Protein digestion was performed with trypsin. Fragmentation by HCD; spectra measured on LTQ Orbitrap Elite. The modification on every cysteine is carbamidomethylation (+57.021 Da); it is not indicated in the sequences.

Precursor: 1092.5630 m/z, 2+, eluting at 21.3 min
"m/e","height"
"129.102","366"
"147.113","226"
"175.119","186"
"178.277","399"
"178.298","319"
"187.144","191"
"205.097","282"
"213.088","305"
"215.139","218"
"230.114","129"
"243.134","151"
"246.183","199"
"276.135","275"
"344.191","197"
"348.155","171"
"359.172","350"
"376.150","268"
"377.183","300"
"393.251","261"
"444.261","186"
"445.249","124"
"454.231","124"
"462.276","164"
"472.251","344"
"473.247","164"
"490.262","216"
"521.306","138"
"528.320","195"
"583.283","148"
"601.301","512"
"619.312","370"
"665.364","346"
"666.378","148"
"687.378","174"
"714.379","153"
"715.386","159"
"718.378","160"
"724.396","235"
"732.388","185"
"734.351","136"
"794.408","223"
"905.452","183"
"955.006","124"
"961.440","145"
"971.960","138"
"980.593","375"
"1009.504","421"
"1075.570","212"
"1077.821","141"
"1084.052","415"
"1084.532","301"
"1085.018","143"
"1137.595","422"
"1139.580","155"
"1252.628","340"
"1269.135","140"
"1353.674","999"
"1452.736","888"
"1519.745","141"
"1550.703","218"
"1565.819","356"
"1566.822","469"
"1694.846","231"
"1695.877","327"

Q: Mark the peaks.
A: 129.102 -> y1-H2O; 147.113 -> y1; 187.144 -> int. TL-CO; 205.097 -> b2; 215.139 -> int. TL; 230.114 -> int. GAT; 243.134 -> int. LE; 246.183 -> y2; 276.135 -> b3; 344.191 -> int. KSQ; 359.172 -> b4-H2O; 377.183 -> b4; 393.251 -> y3; 462.276 -> a5; 472.251 -> b5-H2O; 490.262 -> b5; 521.306 -> y4; 601.301 -> b6-H2O; 619.312 -> b6; 665.364 -> y6; 714.379 -> b7-H2O; 732.388 -> b7; 794.408 -> y7; 905.452 -> y8-NH3; 955.006 -> y17²⁺; 1009.504 -> y9; 1084.052 -> parent-NH3²⁺; 1137.595 -> y10; 1252.628 -> y11; 1353.674 -> y12; 1452.736 -> y13; 1519.745 -> b14; 1565.819 -> y14; 1566.822 -> y14 13C; 1694.846 -> y15

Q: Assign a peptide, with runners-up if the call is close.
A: FGATLEIVTDKSQEGSQFVK, secure

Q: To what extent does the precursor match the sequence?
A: Calculated m/z 1092.5628 implies an error of +0.2 ppm.

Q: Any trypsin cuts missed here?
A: It contains 1, located after K11.

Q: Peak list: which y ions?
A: y1, y2, y3, y4, y6, y7, y9, y10, y11, y12, y13, y14, y15 and y17.

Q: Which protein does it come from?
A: Eukaryotic peptide chain release factor subunit 1 (Etf1, Q8BWY3), residues 385 to 404.